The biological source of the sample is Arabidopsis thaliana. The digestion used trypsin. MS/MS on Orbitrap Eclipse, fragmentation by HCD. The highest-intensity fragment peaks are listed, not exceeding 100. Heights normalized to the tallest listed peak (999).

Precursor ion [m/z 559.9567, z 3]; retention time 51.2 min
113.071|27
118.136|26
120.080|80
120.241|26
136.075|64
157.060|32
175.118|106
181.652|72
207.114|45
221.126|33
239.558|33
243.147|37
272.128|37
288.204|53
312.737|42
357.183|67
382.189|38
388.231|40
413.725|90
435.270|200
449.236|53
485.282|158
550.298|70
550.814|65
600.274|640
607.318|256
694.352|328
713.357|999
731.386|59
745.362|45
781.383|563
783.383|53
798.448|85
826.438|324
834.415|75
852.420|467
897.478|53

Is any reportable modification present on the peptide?
No.

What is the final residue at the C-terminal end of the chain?
It is arginine (R).

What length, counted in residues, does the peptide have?
Residue count: 16.

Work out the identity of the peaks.
120.080 imm(F), 175.118 y1, 288.204 y2, 357.183 b7++, 382.189 y7-H2O++, 413.725 b8++, 435.270 y3, 550.298 y4, 600.274 b6, 607.318 y5, 694.352 y6, 713.357 b7, 781.383 y7, 798.448 a8, 826.438 b8, 834.415 y8-H2O, 852.420 y8, 897.478 b9

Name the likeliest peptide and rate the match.
1. RPSSGDLLASSGDFLR [confident]

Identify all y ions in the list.
y1, y2, y3, y4, y5, y6, y7 and y8.